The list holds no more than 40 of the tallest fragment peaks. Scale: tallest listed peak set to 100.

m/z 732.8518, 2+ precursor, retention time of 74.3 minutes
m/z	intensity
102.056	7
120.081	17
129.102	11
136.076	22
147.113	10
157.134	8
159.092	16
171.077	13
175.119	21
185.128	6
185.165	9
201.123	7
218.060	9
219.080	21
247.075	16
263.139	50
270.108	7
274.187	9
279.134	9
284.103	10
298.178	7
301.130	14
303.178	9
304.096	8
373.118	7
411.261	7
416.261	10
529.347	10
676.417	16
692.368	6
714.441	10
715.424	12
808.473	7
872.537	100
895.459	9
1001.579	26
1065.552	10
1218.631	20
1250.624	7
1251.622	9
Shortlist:
* DMGC(+57.02)EPVFLLGAR (almost certain, 99%)
Mods: carbamidomethylation on C4 | Theoretical neutral mass: 1463.6901 Da | Mass error: -0.7 ppm | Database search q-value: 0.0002 | Source protein: Dihydroorotate dehydrogenase B (NAD(+)), electron transfer subunit (pyrDII, D8DZA9) | Species: Segatella baroniae | Observed mass: 1463.689 Da | Residues the ladder does not order: D1-M2, P6-V7, G11-A12
Annotation:
- 102.056: imm. E
- 120.081: imm. F
- 175.119: y1
- 218.060: int. GC(+57.02)
- 219.080: a2
- 247.075: b2
- 303.178: y3
- 304.096: b3
- 416.261: y4
- 529.347: y5
- 676.417: y6
- 872.537: y8
- 1001.579: y9
- 1218.631: y11

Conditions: Taxon: Segatella baroniae B14. The sample: strain: B14; material: cells; medium: M2-B. The proteins had been digested by trypsin. Instrument: Q Exactive HF, HCD.